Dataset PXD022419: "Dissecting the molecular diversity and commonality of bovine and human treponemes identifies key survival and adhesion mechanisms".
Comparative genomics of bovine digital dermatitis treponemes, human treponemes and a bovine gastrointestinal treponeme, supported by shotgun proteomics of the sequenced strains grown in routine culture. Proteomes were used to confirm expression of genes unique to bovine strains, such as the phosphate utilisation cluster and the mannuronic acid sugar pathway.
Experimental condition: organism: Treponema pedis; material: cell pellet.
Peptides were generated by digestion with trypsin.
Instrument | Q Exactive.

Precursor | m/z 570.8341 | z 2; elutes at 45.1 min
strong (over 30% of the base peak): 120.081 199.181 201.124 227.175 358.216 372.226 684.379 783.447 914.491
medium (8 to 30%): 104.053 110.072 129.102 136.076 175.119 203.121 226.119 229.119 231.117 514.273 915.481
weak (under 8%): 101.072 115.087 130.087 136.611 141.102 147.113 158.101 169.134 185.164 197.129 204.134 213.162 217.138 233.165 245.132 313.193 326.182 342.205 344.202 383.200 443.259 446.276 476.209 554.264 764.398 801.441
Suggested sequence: LIMVIGGGGPAR
Chance of being right: 90%
Mods: none; Monoisotopic mass: 1139.6485 Da; Precursor error: +4.5 ppm; Explained intensity: 69%; Cleavages seen: 5 of 11; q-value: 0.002; Observed mass: 1139.654 Da; Order not shown by the fragments: I5-G6, G7-A11
Annotation: 175.119 [y1 +R]; 514.273 [y6]; 684.379 [y8 +IG]; 783.447 [y9 +V]; 914.491 [y10 +M]; 227.175 [b2 +LI]; 358.216 [b3 +M]; 326.182 [y3-NH3]; 383.200 [y4-NH3]; 554.264 [y7-NH3]; 199.181 [a2]; 185.164 [int VI-CO]; 203.121 [int MV-CO]; 213.162 [int VI]; 217.138 [int IM-CO]; 226.119 [int GPA]; 231.117 [int MV]; 245.132 [int IM]; 344.202 [int IMV]; 104.053 [immonium M]